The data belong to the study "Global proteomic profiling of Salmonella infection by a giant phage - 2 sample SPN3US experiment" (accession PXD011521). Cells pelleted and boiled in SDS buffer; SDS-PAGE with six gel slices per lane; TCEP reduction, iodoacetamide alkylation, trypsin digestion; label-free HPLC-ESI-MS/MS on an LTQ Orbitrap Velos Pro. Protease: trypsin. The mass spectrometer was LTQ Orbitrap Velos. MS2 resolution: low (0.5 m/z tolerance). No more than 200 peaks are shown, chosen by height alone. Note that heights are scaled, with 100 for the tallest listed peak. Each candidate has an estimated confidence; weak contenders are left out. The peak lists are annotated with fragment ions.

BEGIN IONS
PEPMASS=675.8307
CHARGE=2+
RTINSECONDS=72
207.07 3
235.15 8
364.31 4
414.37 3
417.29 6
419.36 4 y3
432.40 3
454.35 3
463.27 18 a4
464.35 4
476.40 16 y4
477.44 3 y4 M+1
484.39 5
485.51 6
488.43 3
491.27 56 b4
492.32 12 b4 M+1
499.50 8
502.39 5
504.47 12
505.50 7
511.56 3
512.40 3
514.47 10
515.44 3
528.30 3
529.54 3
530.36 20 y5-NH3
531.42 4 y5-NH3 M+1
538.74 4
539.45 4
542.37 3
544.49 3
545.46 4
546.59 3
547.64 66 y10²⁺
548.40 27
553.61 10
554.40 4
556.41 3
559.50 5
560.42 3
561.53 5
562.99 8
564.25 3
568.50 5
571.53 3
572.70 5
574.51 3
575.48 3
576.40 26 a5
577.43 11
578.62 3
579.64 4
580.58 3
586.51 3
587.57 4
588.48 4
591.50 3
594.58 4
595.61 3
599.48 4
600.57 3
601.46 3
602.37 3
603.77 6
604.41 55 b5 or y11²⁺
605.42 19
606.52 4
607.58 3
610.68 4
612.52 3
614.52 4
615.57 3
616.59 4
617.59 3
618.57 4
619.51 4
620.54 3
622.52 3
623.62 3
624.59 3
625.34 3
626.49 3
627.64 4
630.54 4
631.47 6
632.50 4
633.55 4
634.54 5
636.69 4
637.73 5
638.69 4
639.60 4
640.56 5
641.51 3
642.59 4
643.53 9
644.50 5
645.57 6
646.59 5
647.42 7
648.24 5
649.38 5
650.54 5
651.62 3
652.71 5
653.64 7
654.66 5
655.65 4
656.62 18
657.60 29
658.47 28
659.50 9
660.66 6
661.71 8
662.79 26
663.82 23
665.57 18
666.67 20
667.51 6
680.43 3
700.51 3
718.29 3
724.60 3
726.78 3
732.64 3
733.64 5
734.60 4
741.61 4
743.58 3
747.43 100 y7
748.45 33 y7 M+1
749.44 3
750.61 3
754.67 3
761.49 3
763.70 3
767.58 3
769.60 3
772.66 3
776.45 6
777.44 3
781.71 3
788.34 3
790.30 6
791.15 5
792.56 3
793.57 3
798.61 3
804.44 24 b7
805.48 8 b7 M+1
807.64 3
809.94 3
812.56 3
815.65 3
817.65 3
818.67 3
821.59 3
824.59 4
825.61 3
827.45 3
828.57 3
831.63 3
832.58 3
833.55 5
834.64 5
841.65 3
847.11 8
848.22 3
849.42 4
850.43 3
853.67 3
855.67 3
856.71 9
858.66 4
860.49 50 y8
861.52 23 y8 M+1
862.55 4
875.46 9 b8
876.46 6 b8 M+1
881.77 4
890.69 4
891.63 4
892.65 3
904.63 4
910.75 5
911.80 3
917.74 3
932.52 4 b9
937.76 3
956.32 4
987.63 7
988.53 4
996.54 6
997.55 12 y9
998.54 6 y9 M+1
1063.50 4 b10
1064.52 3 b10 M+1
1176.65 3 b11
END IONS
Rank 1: C[Pyro-carbamidomethyl]LPHLAEAGMLR, 0.70 / something else, 0.30